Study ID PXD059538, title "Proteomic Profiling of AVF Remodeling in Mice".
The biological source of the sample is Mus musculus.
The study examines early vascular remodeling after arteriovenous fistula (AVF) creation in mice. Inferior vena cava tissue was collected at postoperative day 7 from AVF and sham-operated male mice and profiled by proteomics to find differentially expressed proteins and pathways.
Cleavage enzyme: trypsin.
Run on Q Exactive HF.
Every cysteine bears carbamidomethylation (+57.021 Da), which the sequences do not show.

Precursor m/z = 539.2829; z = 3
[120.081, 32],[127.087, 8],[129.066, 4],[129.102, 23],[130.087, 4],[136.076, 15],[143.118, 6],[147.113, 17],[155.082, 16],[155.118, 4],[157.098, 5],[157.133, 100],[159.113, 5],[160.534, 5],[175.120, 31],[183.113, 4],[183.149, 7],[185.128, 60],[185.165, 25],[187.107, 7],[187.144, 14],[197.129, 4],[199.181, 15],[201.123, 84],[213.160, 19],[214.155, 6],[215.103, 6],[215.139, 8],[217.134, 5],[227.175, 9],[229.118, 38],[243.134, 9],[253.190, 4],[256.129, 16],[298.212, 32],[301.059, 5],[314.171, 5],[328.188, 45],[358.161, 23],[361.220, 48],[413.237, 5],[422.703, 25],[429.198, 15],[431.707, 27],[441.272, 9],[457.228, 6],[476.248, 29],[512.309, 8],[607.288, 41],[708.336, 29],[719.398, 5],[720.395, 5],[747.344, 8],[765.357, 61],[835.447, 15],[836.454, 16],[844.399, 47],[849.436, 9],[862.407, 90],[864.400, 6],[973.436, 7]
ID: AILVDLEPGTMDSVR
Certainty: 99%
Modified residues: none
Elemental formula: C69H118N18O24S
Calculated monoisotopic mass: 1614.8287 Da
Precursor error: -1.1 ppm
Cleavages seen: 10 of 14
Annotation:
[120.081, 32] unknown,[127.087, 8] int PG-CO,[129.066, 4] unknown,[129.102, 23] unknown,[130.087, 4] unknown,[136.076, 15] unknown,[143.118, 6] unknown,[147.113, 17] unknown,[155.082, 16] int PG,[155.118, 4] unknown,[157.098, 5] unknown,[157.133, 100] a2,[159.113, 5] int SV-CO,[160.534, 5] unknown,[175.120, 31] y1,[183.113, 4] unknown,[183.149, 7] unknown,[185.128, 60] b2,[185.165, 25] int LV-CO,[187.107, 7] int SV,[187.144, 14] unknown,[197.129, 4] unknown,[199.181, 15] int IL-CO,[201.123, 84] int DL-CO,[213.160, 19] int LV,[214.155, 6] unknown,[215.103, 6] int VD,[215.139, 8] int LE-CO,[217.134, 5] unknown,[227.175, 9] int IL,[229.118, 38] int DL,[243.134, 9] int LE,[253.190, 4] unknown,[256.129, 16] int PGT,[298.212, 32] b3,[301.059, 5] unknown,[314.171, 5] unknown,[328.188, 45] int LVD,[358.161, 23] int DLE,[361.220, 48] y3,[413.237, 5] unknown,[422.703, 25] y8-H2O^2,[429.198, 15] unknown,[431.707, 27] y8^2,[441.272, 9] int ILVD,[457.228, 6] int VDLE,[476.248, 29] y4,[512.309, 8] b5,[607.288, 41] y5,[708.336, 29] y6,[719.398, 5] unknown,[720.395, 5] unknown,[747.344, 8] y7-H2O,[765.357, 61] y7,[835.447, 15] unknown,[836.454, 16] unknown,[844.399, 47] y8-H2O,[849.436, 9] unknown,[862.407, 90] y8,[864.400, 6] unknown,[973.436, 7] y9-H2O